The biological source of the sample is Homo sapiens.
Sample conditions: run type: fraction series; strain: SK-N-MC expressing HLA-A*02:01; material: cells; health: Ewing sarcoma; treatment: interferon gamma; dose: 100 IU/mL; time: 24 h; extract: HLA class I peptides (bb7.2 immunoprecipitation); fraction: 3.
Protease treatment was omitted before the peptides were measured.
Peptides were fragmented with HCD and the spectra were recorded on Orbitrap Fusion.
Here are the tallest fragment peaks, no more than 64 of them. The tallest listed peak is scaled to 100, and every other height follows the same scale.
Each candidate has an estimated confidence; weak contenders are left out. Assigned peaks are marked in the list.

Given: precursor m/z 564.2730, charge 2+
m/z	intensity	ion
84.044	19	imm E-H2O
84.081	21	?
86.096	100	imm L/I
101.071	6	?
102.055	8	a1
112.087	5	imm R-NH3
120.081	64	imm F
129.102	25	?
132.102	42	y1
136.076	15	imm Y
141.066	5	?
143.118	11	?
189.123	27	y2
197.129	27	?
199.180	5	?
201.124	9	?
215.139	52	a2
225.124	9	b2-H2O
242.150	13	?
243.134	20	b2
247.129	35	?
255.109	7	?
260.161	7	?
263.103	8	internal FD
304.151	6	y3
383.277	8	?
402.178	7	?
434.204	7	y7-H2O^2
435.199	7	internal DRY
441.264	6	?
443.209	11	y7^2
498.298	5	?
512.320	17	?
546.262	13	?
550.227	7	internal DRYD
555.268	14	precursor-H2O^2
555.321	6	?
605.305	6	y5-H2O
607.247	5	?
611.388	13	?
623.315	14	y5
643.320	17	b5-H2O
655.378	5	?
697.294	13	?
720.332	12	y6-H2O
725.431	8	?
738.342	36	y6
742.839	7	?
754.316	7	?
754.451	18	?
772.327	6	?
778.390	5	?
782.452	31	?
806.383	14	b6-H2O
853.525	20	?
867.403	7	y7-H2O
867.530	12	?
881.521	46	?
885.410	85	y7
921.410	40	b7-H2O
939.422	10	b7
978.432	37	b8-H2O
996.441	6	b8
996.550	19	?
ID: ELFDRYDGL (confidence 99%)
Modifications: none; Error: +1.7 ppm; Explained intensity: 61%; Bonds covered: 6 of 8; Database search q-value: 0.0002; Taxon: Homo sapiens; Order taken from the database: E1-L2, R5-Y6
Likely also present: RLIEVNGVDL, charge 2, m/z 564.33; its peaks: y2 247.129, b3 383.277, b4 512.320, b5 611.388, b6 725.431, b7 782.452, b8 881.521, b9 996.550